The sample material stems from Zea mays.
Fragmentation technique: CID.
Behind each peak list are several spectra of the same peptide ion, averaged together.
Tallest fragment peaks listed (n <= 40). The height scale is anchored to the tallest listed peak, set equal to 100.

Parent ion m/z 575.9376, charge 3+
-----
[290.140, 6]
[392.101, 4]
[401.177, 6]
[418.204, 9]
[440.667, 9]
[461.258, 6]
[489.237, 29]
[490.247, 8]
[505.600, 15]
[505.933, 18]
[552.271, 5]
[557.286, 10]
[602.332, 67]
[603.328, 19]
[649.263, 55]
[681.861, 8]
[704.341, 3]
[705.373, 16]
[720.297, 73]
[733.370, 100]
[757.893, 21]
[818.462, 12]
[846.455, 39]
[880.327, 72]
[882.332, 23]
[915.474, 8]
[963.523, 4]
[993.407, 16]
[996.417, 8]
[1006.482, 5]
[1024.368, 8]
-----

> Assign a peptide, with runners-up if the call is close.
RNAFLMLC(cam)AC(cam)AQDR, probability 0.99

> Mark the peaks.
733.370 (b6); 720.297 (y6); 880.327 (y7); 602.332 (b5); 649.263 (y5); 846.455 (b7); 489.237 (y4); 603.328 (b5+i); 993.407 (y8); 705.373 (a6); 818.462 (a7); 440.667 (y7^2); 418.204 (y3); 490.247 (y4+i); 401.177 (y3-NH3); 290.140 (y2); 1006.482 (b8); 392.101 (internal-C(cam)AC(cam))